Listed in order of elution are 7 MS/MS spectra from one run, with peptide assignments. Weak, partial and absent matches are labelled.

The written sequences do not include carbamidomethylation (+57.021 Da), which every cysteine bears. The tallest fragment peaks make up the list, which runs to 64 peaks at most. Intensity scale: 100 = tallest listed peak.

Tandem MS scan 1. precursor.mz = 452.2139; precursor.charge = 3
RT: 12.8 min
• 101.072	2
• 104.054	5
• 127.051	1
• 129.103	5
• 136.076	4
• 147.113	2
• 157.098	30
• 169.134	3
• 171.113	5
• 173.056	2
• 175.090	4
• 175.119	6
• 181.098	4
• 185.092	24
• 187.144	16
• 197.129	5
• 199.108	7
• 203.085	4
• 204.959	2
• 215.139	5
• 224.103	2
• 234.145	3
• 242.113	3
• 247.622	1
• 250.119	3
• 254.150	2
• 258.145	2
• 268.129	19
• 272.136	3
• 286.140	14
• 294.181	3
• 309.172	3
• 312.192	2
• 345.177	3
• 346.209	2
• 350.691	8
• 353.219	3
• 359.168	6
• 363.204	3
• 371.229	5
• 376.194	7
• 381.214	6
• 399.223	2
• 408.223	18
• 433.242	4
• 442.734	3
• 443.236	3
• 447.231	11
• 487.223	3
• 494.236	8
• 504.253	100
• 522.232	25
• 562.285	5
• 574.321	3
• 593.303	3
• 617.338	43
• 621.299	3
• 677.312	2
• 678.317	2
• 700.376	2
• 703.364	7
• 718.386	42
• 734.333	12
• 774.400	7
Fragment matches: -
Match: no confident match
A peptide near this m/z would explain some peaks: SPTLGASNR (2+, m/z 451.74): 175.119 -> y1 | 185.092 -> b2 | 286.140 -> b3 | 376.194 -> y3 | 399.223 -> b4 | 447.231 -> y4 | 504.253 -> y5 | 617.338 -> y6 | 718.386 -> y7

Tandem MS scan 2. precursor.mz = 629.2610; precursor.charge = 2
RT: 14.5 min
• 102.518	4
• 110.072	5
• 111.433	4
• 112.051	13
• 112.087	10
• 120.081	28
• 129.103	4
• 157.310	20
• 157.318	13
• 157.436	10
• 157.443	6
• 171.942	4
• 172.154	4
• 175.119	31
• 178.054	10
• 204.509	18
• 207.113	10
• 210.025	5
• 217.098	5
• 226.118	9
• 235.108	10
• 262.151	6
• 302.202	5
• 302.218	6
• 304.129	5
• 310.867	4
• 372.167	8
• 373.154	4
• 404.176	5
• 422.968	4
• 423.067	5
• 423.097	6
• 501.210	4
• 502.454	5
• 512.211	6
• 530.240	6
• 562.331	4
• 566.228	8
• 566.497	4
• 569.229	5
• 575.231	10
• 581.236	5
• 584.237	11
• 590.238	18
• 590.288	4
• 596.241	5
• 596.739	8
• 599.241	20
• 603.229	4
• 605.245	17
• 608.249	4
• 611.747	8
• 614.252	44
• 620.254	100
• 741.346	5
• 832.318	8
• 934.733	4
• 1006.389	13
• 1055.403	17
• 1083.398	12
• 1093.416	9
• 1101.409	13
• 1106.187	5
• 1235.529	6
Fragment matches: -
Match: not identified

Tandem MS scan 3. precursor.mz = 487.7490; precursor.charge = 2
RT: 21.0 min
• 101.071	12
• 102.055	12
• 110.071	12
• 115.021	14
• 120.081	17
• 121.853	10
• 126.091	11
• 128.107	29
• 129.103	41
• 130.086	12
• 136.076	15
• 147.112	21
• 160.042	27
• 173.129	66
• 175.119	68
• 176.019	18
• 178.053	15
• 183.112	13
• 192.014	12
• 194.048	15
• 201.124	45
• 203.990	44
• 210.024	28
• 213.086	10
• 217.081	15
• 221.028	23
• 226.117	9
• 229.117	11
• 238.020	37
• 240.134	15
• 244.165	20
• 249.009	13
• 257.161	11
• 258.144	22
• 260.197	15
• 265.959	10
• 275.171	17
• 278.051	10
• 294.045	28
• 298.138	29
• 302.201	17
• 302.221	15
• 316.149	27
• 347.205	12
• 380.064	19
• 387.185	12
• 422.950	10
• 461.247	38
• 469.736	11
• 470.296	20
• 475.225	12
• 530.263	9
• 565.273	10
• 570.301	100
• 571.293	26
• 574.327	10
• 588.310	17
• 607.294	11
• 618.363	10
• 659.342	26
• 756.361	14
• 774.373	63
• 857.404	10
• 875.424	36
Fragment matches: -
Match: unknown

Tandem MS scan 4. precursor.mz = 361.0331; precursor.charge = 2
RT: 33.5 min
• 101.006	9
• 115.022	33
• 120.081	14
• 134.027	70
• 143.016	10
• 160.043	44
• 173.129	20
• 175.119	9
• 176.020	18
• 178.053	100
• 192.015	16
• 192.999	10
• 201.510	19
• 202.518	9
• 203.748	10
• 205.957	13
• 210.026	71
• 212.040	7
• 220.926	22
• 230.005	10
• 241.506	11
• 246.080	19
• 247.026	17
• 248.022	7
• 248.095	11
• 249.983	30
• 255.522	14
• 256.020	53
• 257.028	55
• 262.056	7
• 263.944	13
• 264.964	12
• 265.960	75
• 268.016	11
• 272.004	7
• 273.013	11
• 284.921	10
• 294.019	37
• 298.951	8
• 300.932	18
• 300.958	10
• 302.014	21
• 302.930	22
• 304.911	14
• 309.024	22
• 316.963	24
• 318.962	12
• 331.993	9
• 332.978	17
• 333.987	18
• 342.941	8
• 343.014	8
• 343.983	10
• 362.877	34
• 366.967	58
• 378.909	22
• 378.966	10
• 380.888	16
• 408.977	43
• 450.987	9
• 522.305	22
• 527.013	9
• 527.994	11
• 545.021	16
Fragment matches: -
Match: no confident match

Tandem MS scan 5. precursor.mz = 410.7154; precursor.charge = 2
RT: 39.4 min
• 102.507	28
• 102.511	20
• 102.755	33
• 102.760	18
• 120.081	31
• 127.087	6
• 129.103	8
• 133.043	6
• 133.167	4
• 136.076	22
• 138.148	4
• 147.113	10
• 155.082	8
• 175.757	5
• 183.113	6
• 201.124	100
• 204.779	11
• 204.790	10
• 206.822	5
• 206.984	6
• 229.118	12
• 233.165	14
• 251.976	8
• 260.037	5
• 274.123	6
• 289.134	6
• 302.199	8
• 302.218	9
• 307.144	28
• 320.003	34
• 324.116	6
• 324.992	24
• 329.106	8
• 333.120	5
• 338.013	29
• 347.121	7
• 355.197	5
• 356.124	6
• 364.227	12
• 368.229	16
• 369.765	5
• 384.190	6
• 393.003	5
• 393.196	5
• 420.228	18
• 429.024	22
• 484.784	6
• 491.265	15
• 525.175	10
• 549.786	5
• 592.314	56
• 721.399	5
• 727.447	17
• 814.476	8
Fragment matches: 201.124 -> a2 | 592.314 -> y5 | 307.144 -> y2 | 420.228 -> y3 | 491.265 -> y4 | 229.118 -> b2 | 147.113 -> y1 | 129.103 -> y1-H2O | 289.134 -> y2-H2O | 133.043 -> imm C(cam)
Match: DLTALCK
Confidence: good
Protein: Lysine-specific histone demethylase 1A (KDM1A, O60341)
Protein's organism: Homo sapiens

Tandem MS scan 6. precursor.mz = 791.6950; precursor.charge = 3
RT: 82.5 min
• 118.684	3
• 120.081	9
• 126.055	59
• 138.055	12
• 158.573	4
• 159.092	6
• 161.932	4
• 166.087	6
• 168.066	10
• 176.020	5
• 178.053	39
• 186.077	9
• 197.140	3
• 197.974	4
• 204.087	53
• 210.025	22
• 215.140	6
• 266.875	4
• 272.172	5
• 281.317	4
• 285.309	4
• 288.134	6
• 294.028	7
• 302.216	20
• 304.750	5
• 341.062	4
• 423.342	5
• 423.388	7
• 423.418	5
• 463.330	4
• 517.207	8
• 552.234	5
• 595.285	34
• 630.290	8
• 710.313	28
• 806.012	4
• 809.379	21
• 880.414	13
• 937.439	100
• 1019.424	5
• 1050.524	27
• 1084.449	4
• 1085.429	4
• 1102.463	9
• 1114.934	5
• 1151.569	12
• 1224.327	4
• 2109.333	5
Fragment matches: -
Match: unassigned

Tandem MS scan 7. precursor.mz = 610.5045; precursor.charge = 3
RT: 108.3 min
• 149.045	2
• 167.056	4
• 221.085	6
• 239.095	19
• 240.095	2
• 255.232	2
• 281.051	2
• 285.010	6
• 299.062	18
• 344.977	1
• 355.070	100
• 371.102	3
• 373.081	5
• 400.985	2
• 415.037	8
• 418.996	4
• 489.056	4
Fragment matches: -
Match: unassigned

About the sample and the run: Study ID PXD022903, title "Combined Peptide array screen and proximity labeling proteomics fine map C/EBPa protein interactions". Species sampled: Homo sapiens. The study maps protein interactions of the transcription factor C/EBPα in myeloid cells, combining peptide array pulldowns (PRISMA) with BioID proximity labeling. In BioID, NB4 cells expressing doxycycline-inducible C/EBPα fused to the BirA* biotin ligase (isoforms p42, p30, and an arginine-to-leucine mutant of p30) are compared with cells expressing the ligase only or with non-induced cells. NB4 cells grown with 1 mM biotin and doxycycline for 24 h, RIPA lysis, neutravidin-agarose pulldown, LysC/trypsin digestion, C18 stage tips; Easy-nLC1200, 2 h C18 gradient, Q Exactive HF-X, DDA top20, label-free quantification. Digestion: trypsin. Fragmentation method: HCD.